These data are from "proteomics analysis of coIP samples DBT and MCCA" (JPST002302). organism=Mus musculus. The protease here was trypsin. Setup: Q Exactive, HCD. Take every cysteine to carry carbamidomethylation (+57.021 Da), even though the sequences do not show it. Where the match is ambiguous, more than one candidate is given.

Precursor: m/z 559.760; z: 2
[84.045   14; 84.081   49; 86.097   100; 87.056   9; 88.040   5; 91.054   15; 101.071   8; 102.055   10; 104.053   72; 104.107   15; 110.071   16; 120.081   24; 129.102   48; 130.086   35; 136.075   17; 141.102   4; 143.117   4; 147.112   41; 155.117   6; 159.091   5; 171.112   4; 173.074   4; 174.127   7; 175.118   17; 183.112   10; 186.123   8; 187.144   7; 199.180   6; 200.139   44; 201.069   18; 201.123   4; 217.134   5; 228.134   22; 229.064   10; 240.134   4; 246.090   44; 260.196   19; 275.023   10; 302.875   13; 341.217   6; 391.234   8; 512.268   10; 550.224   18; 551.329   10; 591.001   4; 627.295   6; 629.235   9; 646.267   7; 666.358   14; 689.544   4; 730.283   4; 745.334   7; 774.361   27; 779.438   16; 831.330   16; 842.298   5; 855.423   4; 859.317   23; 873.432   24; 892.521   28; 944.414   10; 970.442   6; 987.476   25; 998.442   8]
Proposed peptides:
#1 MNVFDTELK and a sodium ion in place of a proton (+21.982 Da), position not fixed by the fragments 0.90
Source protein: Sarcoplasmic/endoplasmic reticulum calcium ATPase 2 (Atp2a2, O55143)
Location: 452-460
Species: Mus musculus
Observed mass: 1117.505 Da
Assigned peaks:
84.045	imm E-H2O
84.081	imm K-NH3
86.097	imm L/I
87.056	imm N
102.055	imm E
104.053	imm M
120.081	imm F
129.102	y1-H2O
130.086	y1-NH3
147.112	y1
229.064	b2-NH3
246.090	b2
260.196	y2
627.295	y5
629.235	b5
730.283	b6
774.361	y6
831.330	a7
842.298	b7-NH3
855.423	y7-H2O
859.317	b7
873.432	y7
970.442	y8-NH3
987.476	y8